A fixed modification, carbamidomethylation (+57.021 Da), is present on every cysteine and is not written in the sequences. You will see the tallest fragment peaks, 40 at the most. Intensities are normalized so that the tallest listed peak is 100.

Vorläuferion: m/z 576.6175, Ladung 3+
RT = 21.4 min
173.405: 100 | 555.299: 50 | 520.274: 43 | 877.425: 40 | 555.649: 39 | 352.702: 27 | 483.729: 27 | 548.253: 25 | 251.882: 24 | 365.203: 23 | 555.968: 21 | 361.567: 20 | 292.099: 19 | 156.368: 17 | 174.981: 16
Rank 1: ARHPELM[Oxidation]DEITTNGK (probable)
Modifications: oxidation on M7
Formula: C71H118N22O26S
Calculated monoisotopic mass: 1726.8308 Da
Error: -0.1 ppm
Matched intensity: 38%
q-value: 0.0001
Measured neutral mass: 1726.831 Da
Order not fixed by the main ion series: A1-H3, P4-L6, T11-K15
Identified fragments:
- y5, 520.274
- y8 +DEI, 877.425
- b3 +ARH, 365.203
- b6^2 +PEL, 352.702
- b8^2 +M[Oxidation]D, 483.729
- b9^2 +E, 548.253

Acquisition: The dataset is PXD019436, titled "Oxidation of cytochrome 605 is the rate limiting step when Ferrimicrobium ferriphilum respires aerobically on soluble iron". Origin (species): Ferrimicrobium acidiphilum DSM 19497. Experimental condition: strain: DSM 19497; material: cells. Enzyme: trypsin. The fragmentation method was HCD, and the measurements were made on Orbitrap Fusion.